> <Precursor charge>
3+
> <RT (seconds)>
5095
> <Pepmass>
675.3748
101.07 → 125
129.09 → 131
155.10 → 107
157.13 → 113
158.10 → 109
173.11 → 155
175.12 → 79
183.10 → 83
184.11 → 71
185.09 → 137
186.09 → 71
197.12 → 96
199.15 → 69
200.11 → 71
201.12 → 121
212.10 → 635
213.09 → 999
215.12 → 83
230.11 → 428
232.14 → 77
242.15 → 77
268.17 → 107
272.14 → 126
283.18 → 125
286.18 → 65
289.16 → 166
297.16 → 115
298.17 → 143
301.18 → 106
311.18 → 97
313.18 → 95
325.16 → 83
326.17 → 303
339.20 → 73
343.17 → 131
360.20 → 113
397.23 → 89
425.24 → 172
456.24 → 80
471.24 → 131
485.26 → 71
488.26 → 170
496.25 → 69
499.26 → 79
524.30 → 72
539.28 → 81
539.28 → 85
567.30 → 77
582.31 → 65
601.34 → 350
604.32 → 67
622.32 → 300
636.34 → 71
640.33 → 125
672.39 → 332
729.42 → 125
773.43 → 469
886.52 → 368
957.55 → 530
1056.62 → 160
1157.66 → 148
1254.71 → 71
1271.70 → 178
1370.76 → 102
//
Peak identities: y1 +R 175.12; y2 +G 232.14; y3 +G 289.16; y4 +A 360.20; y5 +Q 488.26; y6 +I 601.34; y6++ 301.18; y7 +A 672.39; y8 +T 773.43; y9 +I 886.52; y10 +A 957.55; y11 +V 1056.62; y12 +T 1157.66; y13 +N 1271.70; y14 +V 1370.76; b3 +GAT 230.11; y4-NH3 343.17; y5-NH3 471.24; b3-H2O 212.10; b4-H2O 311.18; b7-H2O 636.34; a2 101.07; internal-PD-CO 185.09; internal-TV 201.12; internal-PD 213.09; internal-IQ 242.15; internal-TVP 298.17; internal-AIQ 313.18; internal-PDI 326.17; internal-VPDI 425.24; internal-PDIVN 539.28; internal-PDIVNT 640.33
Interpretation: GATVPDIVNTVAITAIQAGGR 0.99
Mods: none
Mass error: -1.8 ppm
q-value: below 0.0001
Protein: Phosphate acetyltransferase (pta, P77844)
Location: 308-328
Organism: Corynebacterium glutamicum
Neutral mass: 2023.103 Da
Order not shown by the fragments: G1-T3, V4-I7

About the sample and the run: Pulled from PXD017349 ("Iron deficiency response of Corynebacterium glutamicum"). Sample organism: Corynebacterium glutamicum ATCC 13032. Experimental condition: strain: ATCC 13032; genotype: wild type; material: cells; medium: glucose minimal medium; time: late exponential phase; treatment: regular iron; dose: 36 µM iron. Cleavage enzyme: trypsin. The measurements were made on TripleTOF 6600.